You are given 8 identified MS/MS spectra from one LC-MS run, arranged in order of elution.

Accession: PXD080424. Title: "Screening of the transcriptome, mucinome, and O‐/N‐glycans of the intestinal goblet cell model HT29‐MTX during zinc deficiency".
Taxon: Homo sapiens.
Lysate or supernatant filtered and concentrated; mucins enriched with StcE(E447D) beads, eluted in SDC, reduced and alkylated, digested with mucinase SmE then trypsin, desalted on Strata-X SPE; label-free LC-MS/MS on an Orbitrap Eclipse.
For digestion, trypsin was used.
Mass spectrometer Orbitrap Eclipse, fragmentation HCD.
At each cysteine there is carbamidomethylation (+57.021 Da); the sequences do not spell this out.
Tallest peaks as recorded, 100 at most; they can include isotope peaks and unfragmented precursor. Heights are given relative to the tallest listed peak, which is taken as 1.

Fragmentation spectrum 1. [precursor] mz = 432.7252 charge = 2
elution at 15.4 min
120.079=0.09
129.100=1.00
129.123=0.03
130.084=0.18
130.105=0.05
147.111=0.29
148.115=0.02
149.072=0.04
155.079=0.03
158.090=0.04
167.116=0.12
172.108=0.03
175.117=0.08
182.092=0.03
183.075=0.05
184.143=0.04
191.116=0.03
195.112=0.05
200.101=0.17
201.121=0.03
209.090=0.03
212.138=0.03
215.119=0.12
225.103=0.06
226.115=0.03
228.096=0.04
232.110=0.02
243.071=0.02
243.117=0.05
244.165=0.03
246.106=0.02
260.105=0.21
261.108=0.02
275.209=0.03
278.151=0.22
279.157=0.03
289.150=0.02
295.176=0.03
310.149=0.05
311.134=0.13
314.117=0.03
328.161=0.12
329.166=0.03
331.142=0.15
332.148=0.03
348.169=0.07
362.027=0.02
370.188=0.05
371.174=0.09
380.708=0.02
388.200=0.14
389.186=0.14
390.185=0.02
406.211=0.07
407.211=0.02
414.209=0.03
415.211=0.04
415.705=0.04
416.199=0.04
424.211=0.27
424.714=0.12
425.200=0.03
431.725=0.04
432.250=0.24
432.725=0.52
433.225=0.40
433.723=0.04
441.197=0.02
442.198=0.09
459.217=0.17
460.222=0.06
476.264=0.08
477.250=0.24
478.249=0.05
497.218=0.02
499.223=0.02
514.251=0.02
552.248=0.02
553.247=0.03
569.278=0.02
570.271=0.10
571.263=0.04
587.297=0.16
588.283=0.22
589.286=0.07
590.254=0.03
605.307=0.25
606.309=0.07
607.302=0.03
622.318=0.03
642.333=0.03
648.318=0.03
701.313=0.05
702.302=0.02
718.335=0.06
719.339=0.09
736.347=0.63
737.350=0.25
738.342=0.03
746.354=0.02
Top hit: KMQAQMK
Conf.: 99%
Monoisotopic mass: 863.4357 Da
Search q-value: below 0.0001
Assigned peaks: 147.11 [y1 +K] | 278.15 [y2 +M] | 406.21 [y3 +Q] | 477.25 [y4 +A] | 605.31 [y5 +Q] | 736.35 [y6 +M] | 388.20 [b3 +KMQ] | 587.30 [b5 +AQ] | 718.34 [b6 +M] | 129.10 [y1-H2O] | 130.08 [y1-NH3] | 389.19 [y3-NH3] | 588.28 [y5-NH3] | 243.12 [b2-NH3] | 370.19 [b3-H2O] | 371.17 [b3-NH3] | 569.28 [b5-H2O] | 570.27 [b5-NH3] | 701.31 [b6-NH3] | 424.21 [p-NH3++] | 432.73 [p++] | 172.11 [QA-CO internal] | 200.10 [QA internal] | 232.11 [MQ-CO internal] | 260.11 [MQ internal] | 328.16 [QAQ internal] | 331.14 [MQA internal] | 130.11 [y1-H2O iso1] | 148.12 [y1 iso1] | 261.11 [MQ internal iso1] | 279.16 [y2 iso1] | 329.17 [QAQ internal iso1] | 332.15 [MQA internal iso1] | 407.21 [y3 iso1] | 424.71 [p-NH3++ iso1] | 433.23 [p++ iso1] | 433.72 [p++ iso2] | 589.29 [y5-NH3 iso1] | 606.31 [y5 iso1] | 737.35 [y6 iso1]

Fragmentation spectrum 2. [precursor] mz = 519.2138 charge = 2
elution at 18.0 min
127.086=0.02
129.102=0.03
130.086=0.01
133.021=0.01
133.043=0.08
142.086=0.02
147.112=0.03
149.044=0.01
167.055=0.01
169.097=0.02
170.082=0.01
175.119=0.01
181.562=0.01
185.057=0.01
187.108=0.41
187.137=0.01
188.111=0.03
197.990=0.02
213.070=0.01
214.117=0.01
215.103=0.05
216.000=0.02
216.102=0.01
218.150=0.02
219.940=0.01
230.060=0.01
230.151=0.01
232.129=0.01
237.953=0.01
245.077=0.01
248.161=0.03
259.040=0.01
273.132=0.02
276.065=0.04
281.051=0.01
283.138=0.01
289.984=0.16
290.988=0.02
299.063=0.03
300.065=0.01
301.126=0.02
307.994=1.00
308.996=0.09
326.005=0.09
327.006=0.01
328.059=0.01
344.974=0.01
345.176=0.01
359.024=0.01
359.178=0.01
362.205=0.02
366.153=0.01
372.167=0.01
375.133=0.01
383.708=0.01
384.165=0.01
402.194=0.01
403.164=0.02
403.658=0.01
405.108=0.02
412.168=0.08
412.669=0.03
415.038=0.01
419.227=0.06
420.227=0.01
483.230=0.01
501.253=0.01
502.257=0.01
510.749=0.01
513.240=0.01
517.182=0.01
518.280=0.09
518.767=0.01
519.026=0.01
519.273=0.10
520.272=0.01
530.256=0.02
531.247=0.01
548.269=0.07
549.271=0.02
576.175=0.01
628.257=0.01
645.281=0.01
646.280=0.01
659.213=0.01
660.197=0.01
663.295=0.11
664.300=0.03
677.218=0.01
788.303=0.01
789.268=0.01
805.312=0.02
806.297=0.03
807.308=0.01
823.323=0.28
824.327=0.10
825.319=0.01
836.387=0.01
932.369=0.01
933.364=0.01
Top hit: DVCDEGNTK
Conf.: 99%
Monoisotopic mass: 1036.4131 Da
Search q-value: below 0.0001
Assigned peaks: 147.11 [y1 +K] | 248.16 [y2 +T] | 362.21 [y3 +N] | 419.23 [y4 +G] | 548.27 [y5 +E] | 663.30 [y6 +D] | 823.32 [y7 +C] | 412.17 [y7++] | 215.10 [b2 +DV] | 375.13 [b3 +C] | 129.10 [y1-H2O] | 130.09 [y1-NH3] | 230.15 [y2-H2O] | 345.18 [y3-NH3] | 402.19 [y4-NH3] | 530.26 [y5-H2O] | 531.25 [y5-NH3] | 645.28 [y6-H2O] | 805.31 [y7-H2O] | 806.30 [y7-NH3] | 403.16 [y7-H2O++] | 403.66 [y7-NH3++] | 187.11 [a2] | 245.08 [DE internal] | 276.07 [CD internal] | 405.11 [CDE internal] | 133.04 [imm. C(cam)] | 188.11 [a2 iso1] | 412.67 [y7++ iso1] | 420.23 [y4 iso1] | 549.27 [y5 iso1] | 646.28 [y6-H2O iso1] | 664.30 [y6 iso1] | 807.31 [y7-NH3 iso1] | 824.33 [y7 iso1]

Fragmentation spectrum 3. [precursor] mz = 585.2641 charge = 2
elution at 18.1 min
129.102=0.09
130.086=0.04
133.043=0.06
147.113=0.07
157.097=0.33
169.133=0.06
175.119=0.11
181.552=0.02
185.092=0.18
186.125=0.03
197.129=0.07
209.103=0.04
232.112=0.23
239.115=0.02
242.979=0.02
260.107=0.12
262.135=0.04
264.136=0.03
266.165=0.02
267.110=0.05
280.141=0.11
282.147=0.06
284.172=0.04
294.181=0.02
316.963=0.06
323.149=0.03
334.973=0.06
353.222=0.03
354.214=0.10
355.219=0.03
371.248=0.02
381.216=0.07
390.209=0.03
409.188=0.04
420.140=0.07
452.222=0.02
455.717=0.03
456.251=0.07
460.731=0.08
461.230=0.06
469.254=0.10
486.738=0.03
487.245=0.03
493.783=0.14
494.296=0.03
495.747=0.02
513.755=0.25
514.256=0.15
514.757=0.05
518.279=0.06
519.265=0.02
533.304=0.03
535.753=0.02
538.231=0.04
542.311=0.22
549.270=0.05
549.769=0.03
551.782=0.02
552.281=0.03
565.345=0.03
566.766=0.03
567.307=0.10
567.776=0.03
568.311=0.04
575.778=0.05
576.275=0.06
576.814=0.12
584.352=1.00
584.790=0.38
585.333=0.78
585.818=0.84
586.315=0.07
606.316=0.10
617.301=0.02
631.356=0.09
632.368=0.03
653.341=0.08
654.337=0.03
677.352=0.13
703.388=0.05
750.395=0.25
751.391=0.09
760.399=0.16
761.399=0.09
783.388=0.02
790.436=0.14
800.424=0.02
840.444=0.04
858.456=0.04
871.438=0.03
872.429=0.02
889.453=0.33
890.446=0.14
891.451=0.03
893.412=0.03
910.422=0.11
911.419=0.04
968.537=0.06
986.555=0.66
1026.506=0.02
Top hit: CVCPPGHSGAK
Conf.: 90%
Monoisotopic mass: 1168.5117 Da
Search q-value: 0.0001
Assigned peaks: 147.11 [y1 +K] | 653.34 [y7] | 750.40 [y8 +P] | 910.42 [y9 +C] | 455.72 [y9++] | 260.11 [b2 +CV] | 420.14 [b3 +C] | 129.10 [y1-H2O] | 130.09 [y1-NH3] | 133.04 [a1] | 232.11 [a2] | 911.42 [y9 iso1]

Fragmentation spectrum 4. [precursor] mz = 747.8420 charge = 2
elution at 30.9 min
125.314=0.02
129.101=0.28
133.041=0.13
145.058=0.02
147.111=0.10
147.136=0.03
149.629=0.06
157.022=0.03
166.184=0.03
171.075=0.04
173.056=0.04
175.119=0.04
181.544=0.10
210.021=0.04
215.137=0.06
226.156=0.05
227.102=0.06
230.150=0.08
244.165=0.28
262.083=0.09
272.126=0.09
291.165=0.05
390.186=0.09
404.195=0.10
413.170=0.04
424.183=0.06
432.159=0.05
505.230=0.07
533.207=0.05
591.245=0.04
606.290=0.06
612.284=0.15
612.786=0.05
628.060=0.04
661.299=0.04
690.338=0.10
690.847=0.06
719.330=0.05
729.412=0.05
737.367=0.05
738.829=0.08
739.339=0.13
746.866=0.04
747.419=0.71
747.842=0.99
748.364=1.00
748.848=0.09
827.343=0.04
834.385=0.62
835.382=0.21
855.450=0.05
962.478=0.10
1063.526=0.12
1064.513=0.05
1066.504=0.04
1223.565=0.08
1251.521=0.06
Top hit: DGVCTKPMTTCPK
Conf.: 99%
Monoisotopic mass: 1493.6677 Da
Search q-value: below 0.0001
Assigned peaks: 147.11 [y1 +K] | 244.17 [y2 +P] | 404.20 [y3 +C] | 606.29 [y5 +TT] | 834.39 [y7 +PM] | 962.48 [y8 +K] | 1063.53 [y9 +T] | 1223.57 [y10 +C] | 612.28 [y10++] | 690.34 [y12++ +GV] | 173.06 [b2 +DG] | 272.13 [b3 +V] | 432.16 [b4 +C] | 533.21 [b5 +T] | 661.30 [b6 +K] | 1251.52 [b11] | 129.10 [y1-H2O] | 226.16 [y2-H2O] | 719.33 [y6-H2O] | 145.06 [a2] | 738.83 [p-H2O++] | 739.34 [p-NH3++] | 747.84 [p++] | 230.15 [TK internal] | 133.04 [imm. C(cam)] | 612.79 [y10++ iso1] | 835.38 [y7 iso1]

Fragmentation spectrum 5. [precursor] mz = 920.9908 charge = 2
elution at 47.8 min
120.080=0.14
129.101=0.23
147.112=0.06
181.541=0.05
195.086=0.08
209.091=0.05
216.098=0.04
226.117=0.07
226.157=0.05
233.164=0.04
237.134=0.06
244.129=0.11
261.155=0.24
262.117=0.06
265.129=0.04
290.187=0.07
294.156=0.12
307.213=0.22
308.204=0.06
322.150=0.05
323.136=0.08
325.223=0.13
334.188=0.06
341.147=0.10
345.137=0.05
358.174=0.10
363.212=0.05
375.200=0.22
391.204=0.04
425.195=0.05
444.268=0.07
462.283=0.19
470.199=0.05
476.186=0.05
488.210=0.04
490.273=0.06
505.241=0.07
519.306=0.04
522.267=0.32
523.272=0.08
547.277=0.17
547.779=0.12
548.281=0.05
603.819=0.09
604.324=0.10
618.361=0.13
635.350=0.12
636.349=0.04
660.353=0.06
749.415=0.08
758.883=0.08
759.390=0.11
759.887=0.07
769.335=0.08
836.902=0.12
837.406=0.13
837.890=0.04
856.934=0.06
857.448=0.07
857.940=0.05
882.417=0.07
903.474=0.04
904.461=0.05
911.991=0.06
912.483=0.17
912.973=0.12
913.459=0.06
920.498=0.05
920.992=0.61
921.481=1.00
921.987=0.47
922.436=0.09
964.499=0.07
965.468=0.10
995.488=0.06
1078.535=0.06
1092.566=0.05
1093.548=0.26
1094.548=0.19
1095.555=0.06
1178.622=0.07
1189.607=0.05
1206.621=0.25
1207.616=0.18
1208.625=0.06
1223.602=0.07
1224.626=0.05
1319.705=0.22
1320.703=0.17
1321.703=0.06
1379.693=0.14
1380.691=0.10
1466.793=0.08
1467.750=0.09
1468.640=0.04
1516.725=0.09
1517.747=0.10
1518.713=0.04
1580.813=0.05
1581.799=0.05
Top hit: KPVHGVMTNEIIFNNK
Conf.: 99%
Monoisotopic mass: 1839.9665 Da
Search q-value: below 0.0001
Assigned peaks: 147.11 [y1 +K] | 261.16 [y2 +N] | 375.20 [y3 +N] | 522.27 [y4 +F] | 635.35 [y5 +I] | 1092.57 [y9] | 1223.60 [y10 +M] | 1379.69 [y12 +GV] | 1516.73 [y13 +H] | 758.88 [y13++] | 856.93 [y15++ +PV] | 226.16 [b2 +KP] | 325.22 [b3 +V] | 462.28 [b4 +H] | 519.31 [b5 +G] | 618.36 [b6 +V] | 749.42 [b7 +M] | 964.50 [b9 +TN] | 1093.55 [b10 +E] | 547.28 [b10++] | 1206.62 [b11 +I] | 603.82 [b11++] | 1319.71 [b12 +I] | 660.35 [b12++] | 1466.79 [b13 +F] | 1580.81 [b14 +N] | 129.10 [y1-H2O] | 244.13 [y2-NH3] | 358.17 [y3-NH3] | 505.24 [y4-NH3] | 307.21 [b3-H2O] | 444.27 [b4-H2O] | 1189.61 [b11-NH3] | 911.99 [p-H2O++] | 912.48 [p-NH3++] | 920.99 [p++] | 195.09 [HG internal] | 216.10 [TN internal] | 237.13 [VH internal] | 262.12 [FN internal] | 294.16 [VHG internal] | 334.19 [PVH internal] | 425.20 [HGVM internal] | 490.27 [PVHGV internal] | 120.08 [imm. F] | 523.27 [y4 iso1] | 547.78 [b10++ iso1] | 548.28 [b10++ iso2] | 604.32 [b11++ iso1] | 636.35 [y5 iso1] | 759.39 [y13++ iso1] | 759.89 [y13++ iso2] | 1094.55 [b10 iso1] | 1095.56 [b10 iso2] | 1207.62 [b11 iso1] | 1208.63 [b11 iso2] | 1320.70 [b12 iso1] | 1321.70 [b12 iso2] | 1380.69 [y12 iso1]

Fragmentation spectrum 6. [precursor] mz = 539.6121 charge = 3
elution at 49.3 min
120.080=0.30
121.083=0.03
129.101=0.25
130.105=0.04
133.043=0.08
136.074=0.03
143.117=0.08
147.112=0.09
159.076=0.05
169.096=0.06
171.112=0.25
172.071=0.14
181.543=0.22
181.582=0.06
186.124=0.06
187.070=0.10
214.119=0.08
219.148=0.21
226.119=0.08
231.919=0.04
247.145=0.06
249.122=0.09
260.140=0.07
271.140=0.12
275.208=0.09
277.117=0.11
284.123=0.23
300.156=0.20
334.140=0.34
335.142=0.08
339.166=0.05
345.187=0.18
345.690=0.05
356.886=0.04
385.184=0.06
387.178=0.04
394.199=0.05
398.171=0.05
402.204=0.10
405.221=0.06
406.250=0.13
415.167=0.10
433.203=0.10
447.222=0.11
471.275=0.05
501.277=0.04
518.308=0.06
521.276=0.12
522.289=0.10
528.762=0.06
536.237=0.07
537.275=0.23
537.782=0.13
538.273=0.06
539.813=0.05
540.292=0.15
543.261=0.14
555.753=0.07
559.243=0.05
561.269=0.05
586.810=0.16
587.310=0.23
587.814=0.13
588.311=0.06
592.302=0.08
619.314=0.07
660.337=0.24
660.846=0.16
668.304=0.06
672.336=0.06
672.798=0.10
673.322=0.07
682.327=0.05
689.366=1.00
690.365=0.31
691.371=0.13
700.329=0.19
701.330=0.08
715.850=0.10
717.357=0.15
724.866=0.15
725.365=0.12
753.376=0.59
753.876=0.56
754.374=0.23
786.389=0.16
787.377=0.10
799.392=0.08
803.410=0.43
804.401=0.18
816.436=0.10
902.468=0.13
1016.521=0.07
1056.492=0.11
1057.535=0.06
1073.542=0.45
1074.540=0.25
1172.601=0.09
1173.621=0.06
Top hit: (+42.01)-SPAFRAMDVEPRAK
Conf.: 90%
Monoisotopic mass: 1615.8141 Da
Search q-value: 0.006
Assigned peaks: 147.11 [y1 +K] | 1016.52 [y9] | 1172.60 [y10 +R] | 586.81 [y10++] | 660.34 [y11++ +F] | 672.34 [b6] | 402.20 [b7++ +M] | 700.33 [b12++] | 129.10 [y1-H2O] | 120.08 [imm. F] | 121.08 [imm. F iso1] | 130.11 [y1-H2O iso1] | 587.31 [y10++ iso1] | 587.81 [y10++ iso2] | 588.31 [y10++ iso3]

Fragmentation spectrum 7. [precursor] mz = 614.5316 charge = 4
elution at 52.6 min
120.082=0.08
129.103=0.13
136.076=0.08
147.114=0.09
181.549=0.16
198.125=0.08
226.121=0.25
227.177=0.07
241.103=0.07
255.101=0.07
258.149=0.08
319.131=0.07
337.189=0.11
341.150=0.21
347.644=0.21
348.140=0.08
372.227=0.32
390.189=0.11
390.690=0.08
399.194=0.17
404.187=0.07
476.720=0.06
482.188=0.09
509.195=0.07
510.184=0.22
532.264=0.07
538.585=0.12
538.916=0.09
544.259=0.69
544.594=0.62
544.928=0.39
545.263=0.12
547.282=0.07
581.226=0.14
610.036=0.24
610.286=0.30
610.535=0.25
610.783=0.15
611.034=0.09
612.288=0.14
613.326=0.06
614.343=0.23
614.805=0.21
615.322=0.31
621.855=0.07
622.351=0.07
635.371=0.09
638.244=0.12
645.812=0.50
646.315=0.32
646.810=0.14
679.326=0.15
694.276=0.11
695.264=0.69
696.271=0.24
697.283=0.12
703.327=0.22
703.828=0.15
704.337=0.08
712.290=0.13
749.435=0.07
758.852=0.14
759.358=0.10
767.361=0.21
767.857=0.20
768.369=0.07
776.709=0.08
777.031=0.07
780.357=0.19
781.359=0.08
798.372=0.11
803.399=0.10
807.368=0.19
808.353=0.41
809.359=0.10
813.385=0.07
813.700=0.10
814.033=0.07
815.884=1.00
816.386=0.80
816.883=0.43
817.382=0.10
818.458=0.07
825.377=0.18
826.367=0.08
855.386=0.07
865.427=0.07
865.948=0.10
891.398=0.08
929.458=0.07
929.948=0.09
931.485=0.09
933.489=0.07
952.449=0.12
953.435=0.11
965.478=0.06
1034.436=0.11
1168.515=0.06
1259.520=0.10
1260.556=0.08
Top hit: QCTHAGGLPQDWRGPDFCPQK
Conf.: 99%
Monoisotopic mass: 2454.0957 Da
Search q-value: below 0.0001
Assigned peaks: 147.11 [y1 +K] | 372.23 [y3 +PQ] | 532.26 [y4 +C] | 679.33 [y5 +F] | 891.40 [y7 +PD] | 645.81 [y10++ +WRG] | 703.33 [y11++ +D] | 767.36 [y12++ +Q] | 815.88 [y13++ +P] | 544.26 [y13+++] | 929.46 [y16++ +GGL] | 712.29 [b7] | 825.38 [b8 +L] | 129.10 [y1-H2O] | 258.15 [y2-NH3] | 758.85 [y12-NH3++] | 509.20 [b4-H2O] | 510.18 [b4-NH3] | 255.10 [b4-H2O++] | 581.23 [b5-NH3] | 638.24 [b6-NH3] | 319.13 [b6-H2O++] | 694.28 [b7-H2O] | 695.26 [b7-NH3] | 347.64 [b7-H2O++] | 348.14 [b7-NH3++] | 807.37 [b8-H2O] | 808.35 [b8-NH3] | 404.19 [b8-H2O++] | 953.44 [b17-H2O++] | 610.04 [p-H2O++++] | 610.29 [p-NH3++++] | 198.13 [PQ-CO internal] | 226.12 [PQ internal] | 341.15 [PQD internal] | 120.08 [imm. F] | 544.59 [y13+++ iso1] | 544.93 [y13+++ iso2] | 545.26 [y13+++ iso3] | 610.54 [p-NH3++++ iso1] | 610.78 [p-NH3++++ iso2] | 611.03 [p-NH3++++ iso3] | 646.32 [y10++ iso1] | 696.27 [b7-NH3 iso1] | 703.83 [y11++ iso1] | 759.36 [y12-NH3++ iso1] | 767.86 [y12++ iso1] | 809.36 [b8-NH3 iso1] | 816.39 [y13++ iso1] | 816.88 [y13++ iso2] | 817.38 [y13++ iso3]

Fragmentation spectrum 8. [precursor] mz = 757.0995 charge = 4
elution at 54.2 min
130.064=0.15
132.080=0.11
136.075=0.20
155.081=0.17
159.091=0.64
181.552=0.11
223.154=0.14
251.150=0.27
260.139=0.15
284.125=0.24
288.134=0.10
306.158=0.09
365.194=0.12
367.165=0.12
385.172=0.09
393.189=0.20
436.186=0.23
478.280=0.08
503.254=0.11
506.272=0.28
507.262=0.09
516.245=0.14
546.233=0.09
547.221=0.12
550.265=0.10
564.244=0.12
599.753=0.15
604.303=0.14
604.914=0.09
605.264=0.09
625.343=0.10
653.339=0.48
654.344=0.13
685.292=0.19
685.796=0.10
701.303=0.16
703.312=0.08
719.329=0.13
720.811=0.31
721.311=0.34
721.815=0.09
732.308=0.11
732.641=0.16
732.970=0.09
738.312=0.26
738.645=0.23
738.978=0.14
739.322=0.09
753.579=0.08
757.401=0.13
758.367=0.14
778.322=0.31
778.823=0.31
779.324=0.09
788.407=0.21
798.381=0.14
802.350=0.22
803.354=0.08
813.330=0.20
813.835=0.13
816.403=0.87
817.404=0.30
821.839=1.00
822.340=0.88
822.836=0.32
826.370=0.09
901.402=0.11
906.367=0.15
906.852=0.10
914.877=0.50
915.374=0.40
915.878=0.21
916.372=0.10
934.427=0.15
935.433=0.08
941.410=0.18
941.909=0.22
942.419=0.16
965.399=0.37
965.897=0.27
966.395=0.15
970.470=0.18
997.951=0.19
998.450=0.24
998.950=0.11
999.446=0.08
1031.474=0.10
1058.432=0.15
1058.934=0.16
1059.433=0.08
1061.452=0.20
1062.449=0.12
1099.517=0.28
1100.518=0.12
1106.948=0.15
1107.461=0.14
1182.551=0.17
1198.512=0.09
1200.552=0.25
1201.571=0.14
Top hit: HLSQDTGSPSGMRPWEDLPSQDTGSPSR
Conf.: 90%
Monoisotopic mass: 3024.3632 Da
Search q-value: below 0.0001
Assigned peaks: 503.25 [y5] | 604.30 [y6 +T] | 719.33 [y7 +D] | 934.43 [y9 +SQ] | 1031.47 [y10 +P] | 516.25 [y10++] | 251.15 [b2 +HL] | 826.37 [b8] | 1198.51 [b12] | 599.75 [b12++] | 941.41 [b17++] | 997.95 [b18++ +L] | 564.24 [b5-NH3] | 223.15 [a2] | 159.09 [imm. W] | 935.43 [y9 iso1] | 941.91 [b17++ iso1] | 942.42 [b17++ iso2] | 998.45 [b18++ iso1] | 998.95 [b18++ iso2] | 999.45 [b18++ iso3]
Probably mixed in: SPAHLFYPGETWSDAGNHCVTHQCEK (4+, m/z 757.83): 393.19 [b4] | 436.19 [y3] | 506.27 [b5] | 653.34 [b6] | 701.30 [y5] | 802.35 [y6] | 816.40 [b7] | 970.47 [b9] | 1061.45 [y8] | 1099.52 [b10]